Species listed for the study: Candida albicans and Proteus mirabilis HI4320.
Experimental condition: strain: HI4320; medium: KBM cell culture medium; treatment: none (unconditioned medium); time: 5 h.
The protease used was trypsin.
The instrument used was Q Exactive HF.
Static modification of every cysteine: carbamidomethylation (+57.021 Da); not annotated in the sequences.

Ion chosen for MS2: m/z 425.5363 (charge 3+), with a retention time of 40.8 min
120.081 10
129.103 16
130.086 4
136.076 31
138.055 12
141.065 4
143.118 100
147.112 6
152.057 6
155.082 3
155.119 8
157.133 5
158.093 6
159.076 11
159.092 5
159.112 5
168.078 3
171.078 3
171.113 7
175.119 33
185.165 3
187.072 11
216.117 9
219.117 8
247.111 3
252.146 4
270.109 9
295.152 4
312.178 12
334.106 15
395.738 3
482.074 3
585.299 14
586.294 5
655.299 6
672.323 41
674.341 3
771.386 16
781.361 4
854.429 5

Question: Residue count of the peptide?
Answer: It contains 11 residues.

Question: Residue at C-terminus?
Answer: R (arginine).

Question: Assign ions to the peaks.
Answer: y1 175.119 | y2 312.178 | y5 672.323 | y6 771.386 | b2 171.113 | y1-17 158.093 | y2-17 295.152 | y5-17 655.299 | y7-64 854.429 | a2 143.118 | int DA-28 159.076 | int DA 187.072 | int M[Oxidation]V-28 219.117 | int M[Oxidation]V 247.111 | int DAM[Oxidation] 334.106 | imm. W 159.092

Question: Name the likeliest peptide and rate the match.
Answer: GIDAM[Oxidation]VSSWHR
Confidence: 0.99

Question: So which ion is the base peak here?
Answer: The peak at m/z 143.118 is the ion a2, which here means the first 2 residues (GI), charge 1+, minus CO.

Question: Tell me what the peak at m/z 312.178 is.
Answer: m/z 312.178 represents y2, namely the last 2 residues (HR), charge 1+.

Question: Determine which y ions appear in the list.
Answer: y1, y2, y5 and y6.

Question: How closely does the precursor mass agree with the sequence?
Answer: Theoretical m/z 425.5364; mass error -0.2 ppm.